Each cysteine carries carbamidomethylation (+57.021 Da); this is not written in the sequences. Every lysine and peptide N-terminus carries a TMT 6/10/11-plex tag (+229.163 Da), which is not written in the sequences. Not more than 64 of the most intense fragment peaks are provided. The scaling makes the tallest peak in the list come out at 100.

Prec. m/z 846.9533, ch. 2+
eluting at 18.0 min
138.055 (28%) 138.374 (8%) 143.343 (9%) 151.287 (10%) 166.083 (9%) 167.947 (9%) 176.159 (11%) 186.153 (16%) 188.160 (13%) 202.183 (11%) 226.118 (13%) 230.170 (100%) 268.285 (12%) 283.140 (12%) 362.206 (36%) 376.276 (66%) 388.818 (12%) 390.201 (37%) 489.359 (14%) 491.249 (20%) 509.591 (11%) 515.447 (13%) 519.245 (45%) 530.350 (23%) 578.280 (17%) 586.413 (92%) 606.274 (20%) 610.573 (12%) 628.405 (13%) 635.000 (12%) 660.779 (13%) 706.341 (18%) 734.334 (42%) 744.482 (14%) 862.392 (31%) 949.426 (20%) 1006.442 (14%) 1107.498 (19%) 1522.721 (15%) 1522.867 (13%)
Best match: CESQQSGTPLK [confident]
Molecular formula: C65[13C]8H123N17[15N]2O24S
Monoisotopic mass: 1691.8918 Da
Error: +0.1 ppm
Taxon: Rattus norvegicus
Order taken from the database: none
Peaks accounted for:
138.055 (28%)[n/a] 138.374 (8%)[n/a] 143.343 (9%)[n/a] 151.287 (10%)[n/a] 166.083 (9%)[n/a] 167.947 (9%)[n/a] 176.159 (11%)[n/a] 186.153 (16%)[n/a] 188.160 (13%)[n/a] 202.183 (11%)[n/a] 226.118 (13%)[n/a] 230.170 (100%)[cleaved tag] 268.285 (12%)[n/a] 283.140 (12%)[n/a] 362.206 (36%)[a1] 376.276 (66%)[y1] 388.818 (12%)[n/a] 390.201 (37%)[b1] 489.359 (14%)[y2] 491.249 (20%)[a2] 509.591 (11%)[n/a] 515.447 (13%)[n/a] 519.245 (45%)[b2] 530.350 (23%)[n/a] 578.280 (17%)[a3] 586.413 (92%)[y3] 606.274 (20%)[b3] 610.573 (12%)[n/a] 628.405 (13%)[n/a] 635.000 (12%)[n/a] 660.779 (13%)[n/a] 706.341 (18%)[a4] 734.334 (42%)[b4] 744.482 (14%)[y5] 862.392 (31%)[b5] 949.426 (20%)[b6] 1006.442 (14%)[b7] 1107.498 (19%)[b8] 1522.721 (15%)[n/a] 1522.867 (13%)[n/a]

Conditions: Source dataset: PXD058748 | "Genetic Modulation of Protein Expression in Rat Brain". Organism: Rattus norvegicus. Experimental condition: material: whole brain. Digest: trypsin. Measured on Orbitrap Fusion (HCD).